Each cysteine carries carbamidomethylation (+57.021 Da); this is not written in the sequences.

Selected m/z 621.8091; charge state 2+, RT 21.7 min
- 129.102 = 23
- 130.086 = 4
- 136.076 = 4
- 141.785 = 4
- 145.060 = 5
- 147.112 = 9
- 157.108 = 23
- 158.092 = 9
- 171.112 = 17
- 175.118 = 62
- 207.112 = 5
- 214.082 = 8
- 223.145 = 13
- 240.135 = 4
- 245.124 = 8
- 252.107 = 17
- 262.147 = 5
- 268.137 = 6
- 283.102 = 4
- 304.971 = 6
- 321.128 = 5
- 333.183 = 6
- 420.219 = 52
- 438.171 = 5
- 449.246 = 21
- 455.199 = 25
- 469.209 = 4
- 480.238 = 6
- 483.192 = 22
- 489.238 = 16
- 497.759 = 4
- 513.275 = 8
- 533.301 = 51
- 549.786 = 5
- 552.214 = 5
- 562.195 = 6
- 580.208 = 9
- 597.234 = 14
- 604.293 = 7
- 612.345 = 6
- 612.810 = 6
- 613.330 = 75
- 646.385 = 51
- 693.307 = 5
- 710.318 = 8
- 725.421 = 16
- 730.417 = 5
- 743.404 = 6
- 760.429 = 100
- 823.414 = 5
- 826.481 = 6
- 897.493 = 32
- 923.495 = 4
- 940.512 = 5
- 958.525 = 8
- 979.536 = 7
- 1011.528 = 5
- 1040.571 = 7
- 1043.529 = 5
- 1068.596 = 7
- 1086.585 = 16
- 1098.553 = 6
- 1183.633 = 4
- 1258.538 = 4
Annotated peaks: 760.429 -> y7, 175.118 -> y1, 420.219 -> y4, 533.301 -> y5, 646.385 -> y6, 897.493 -> y8, 455.199 -> a5, 157.108 -> y1-H2O, 483.192 -> b5, 449.246 -> y8^2, 252.107 -> internal NH, 597.234 -> b6, 580.208 -> b6-NH3, 158.092 -> y1-NH3, 710.318 -> b7, 245.124 -> y2-NH3, 214.082 -> b3-H2O, 333.183 -> y3, 1098.553 -> y10, 743.404 -> y7-NH3, 612.810 -> prec-H2O^2, 549.786 -> y10^2, 1011.528 -> y9, 262.147 -> y2, 145.060 -> b2, 497.759 -> y9-NH3^2
Best match: GSSNHNLLSASR (prob. 99%)
Modified residues: none | Formula: C49H83N19O19 | Theoretical neutral mass: 1241.6113 Da | Error: -6.1 ppm | Intensity explained: 62% | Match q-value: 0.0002 | Organism: Mus musculus | Precursor neutral mass: 1241.604 Da | Order not fixed by the main ion series: G1-S2

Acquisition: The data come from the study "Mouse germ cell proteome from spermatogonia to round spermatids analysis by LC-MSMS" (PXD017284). Origin (species): Mus musculus. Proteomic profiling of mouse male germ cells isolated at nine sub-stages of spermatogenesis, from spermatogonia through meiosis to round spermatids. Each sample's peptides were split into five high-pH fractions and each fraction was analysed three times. Sample conditions: material: male germ cells; fraction: fraction 3. Proteolysis: trypsin. MS instrument: Q Exactive HF | fragmentation: HCD.